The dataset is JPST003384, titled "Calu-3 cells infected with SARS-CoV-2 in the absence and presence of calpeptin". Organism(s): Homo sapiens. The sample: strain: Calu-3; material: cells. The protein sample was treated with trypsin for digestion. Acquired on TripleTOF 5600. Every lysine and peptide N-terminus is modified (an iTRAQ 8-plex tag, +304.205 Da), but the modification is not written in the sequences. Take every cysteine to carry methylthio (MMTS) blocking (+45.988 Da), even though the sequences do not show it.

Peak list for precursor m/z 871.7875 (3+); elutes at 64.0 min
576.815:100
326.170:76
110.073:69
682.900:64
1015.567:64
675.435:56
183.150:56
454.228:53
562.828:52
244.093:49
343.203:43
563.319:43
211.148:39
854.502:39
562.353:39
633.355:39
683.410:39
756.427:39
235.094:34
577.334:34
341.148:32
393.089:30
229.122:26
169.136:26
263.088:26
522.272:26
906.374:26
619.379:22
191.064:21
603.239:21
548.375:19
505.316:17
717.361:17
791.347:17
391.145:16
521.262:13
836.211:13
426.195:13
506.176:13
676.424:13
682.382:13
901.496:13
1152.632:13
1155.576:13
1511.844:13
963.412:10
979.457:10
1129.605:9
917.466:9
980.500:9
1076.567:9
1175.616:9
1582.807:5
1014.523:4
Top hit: SLGLPENHIVFPVPIDQCIDG (probable)
Theoretical neutral mass: 2612.3285 Da | Precursor mass error: +4.6 ppm | Explained intensity: 49% | Bond coverage: 9 of 20 | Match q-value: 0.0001 | Protein: Neutrophil gelatinase-associated lipocalin (LCN2, P80188) | Location: 178-198 | Precursor neutral mass: 2612.341 Da
Annotated peaks: 110.073 [imm. H], 191.064 [y2], 326.170 [internal PID], 391.145 [internal QCI], 393.089 [internal DQC], 454.228 [internal LPEN], 506.176 [internal IDQC], 562.353 [b3], 576.815 [b8++], 633.355 [b9++], 675.435 [b4], 682.900 [b10++], 756.427 [b11++], 854.502 [b13++], 906.374 [y8], 1015.567 [b7], 1152.632 [b8], 1511.844 [b11]